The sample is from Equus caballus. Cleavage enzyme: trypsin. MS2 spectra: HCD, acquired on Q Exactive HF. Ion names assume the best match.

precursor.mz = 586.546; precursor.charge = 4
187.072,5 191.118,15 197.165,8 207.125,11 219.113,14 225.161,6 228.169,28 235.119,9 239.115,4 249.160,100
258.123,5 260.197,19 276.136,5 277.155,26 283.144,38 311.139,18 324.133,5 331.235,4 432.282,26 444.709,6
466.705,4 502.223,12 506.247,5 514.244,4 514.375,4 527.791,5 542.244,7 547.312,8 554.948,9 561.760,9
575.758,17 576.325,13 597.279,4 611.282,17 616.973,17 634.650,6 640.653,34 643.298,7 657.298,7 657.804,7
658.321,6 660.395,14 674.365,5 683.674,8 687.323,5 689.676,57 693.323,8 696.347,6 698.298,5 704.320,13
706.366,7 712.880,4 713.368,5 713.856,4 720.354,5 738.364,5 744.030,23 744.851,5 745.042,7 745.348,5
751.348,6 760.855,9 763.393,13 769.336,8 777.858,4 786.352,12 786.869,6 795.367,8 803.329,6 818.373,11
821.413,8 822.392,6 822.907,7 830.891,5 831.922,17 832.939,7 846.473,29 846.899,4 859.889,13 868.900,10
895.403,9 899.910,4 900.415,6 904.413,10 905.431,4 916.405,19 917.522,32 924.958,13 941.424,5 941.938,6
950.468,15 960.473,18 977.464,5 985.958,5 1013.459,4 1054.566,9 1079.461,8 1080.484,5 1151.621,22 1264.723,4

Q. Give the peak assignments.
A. y2 +IK 260.197, y3 +A 331.235, y4 +T 432.282, y5 +D 547.312, y6 +I 660.395, y7 +W 846.473, y8 +A 917.522, y9 +H 1054.566, y9++ 527.791, y10 +P 1151.621, y11 +L 1264.723, y12++ +C(+57.02) 712.880, y13++ +T 763.393, y14++ +H 831.922, y14+++ 554.948, y16++ +GE 924.958, y16+++ 616.973, y17++ +A 960.473, y17+++ 640.653, y18+++ +F 689.676, y19+++ +Y 744.030, b2 +IY 277.155, b7 818.373, b9 +TC(+57.02) 1079.461, y14-H2O++ 822.907, a2 249.160, GE internal 187.072, FA-CO internal 191.118, PH-CO internal 207.125, FA internal 219.113, PH internal 235.119, HT internal 239.115, AW internal 258.123, FAG internal 276.136, YF-CO internal 283.144, YF internal 311.139, GEH internal 324.133

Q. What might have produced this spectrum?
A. IYFAGEHTC(+57.02)LPHAWIDTAIK (confidence 99%)

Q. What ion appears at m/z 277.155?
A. m/z 277.155 is assigned as b2, that is, the first 2 residues (IY), charge 1+.

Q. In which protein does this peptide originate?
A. Amine oxidase (LOC100147151, F7CWC8), residues 480 to 499.